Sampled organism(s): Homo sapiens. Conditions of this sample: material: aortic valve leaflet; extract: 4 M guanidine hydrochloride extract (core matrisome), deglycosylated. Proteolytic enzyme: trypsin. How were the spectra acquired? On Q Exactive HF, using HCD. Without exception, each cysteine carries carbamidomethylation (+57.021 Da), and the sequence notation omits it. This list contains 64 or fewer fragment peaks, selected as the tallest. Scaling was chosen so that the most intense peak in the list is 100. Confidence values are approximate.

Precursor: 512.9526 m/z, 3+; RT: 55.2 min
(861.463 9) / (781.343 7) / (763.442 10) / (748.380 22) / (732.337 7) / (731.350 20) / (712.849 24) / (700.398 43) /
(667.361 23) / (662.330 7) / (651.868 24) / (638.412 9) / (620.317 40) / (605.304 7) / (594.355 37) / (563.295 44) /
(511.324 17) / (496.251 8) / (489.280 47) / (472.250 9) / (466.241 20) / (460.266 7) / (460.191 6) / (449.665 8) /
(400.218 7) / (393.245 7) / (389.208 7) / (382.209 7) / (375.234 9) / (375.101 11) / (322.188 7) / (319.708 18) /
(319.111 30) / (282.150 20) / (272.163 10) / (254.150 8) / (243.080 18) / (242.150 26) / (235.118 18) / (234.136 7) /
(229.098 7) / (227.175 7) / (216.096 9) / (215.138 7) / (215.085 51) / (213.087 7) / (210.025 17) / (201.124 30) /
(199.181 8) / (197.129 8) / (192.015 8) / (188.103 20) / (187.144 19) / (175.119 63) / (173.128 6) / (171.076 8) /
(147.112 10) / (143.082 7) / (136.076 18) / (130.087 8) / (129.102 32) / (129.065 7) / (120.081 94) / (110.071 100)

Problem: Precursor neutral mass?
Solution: From (m/z − 1.00728) × 3 we get 1535.836 Da.

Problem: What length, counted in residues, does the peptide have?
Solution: Length: 13 residues.

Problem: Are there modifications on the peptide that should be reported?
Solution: No modification to report.

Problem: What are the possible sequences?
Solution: HPDAALFFPPLRR (prob. 0.99)

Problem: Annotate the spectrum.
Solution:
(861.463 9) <?> / (781.343 7) <?> / (763.442 10) <?> / (748.380 22) <?> / (732.337 7) <?> / (731.350 20) <?> / (712.849 24) <?> / (700.398 43) <y12(2+)> /
(667.361 23) <?> / (662.330 7) <?> / (651.868 24) <y11(2+)> / (638.412 9) <y5> / (620.317 40) <?> / (605.304 7) <b6> / (594.355 37) <y10(2+)> / (563.295 44) <?> /
(511.324 17) <?> / (496.251 8) <?> / (489.280 47) <?> / (472.250 9) <?> / (466.241 20) <?> / (460.266 7) <?> / (460.191 6) <?> / (449.665 8) <?> /
(400.218 7) <?> / (393.245 7) <y6(2+)> / (389.208 7) <?> / (382.209 7) <?> / (375.234 9) <?> / (375.101 11) <?> / (322.188 7) <?> / (319.708 18) <y5(2+)> /
(319.111 30) <?> / (282.150 20) <?> / (272.163 10) <?> / (254.150 8) <?> / (243.080 18) <?> / (242.150 26) <?> / (235.118 18) <b2> / (234.136 7) <?> /
(229.098 7) <?> / (227.175 7) <?> / (216.096 9) <?> / (215.138 7) <?> / (215.085 51) <?> / (213.087 7) <?> / (210.025 17) <?> / (201.124 30) <?> /
(199.181 8) <?> / (197.129 8) <?> / (192.015 8) <?> / (188.103 20) <?> / (187.144 19) <?> / (175.119 63) <y1> / (173.128 6) <?> / (171.076 8) <?> /
(147.112 10) <?> / (143.082 7) <?> / (136.076 18) <?> / (130.087 8) <?> / (129.102 32) <?> / (129.065 7) <?> / (120.081 94) <Imm-F> / (110.071 100) <Imm-H>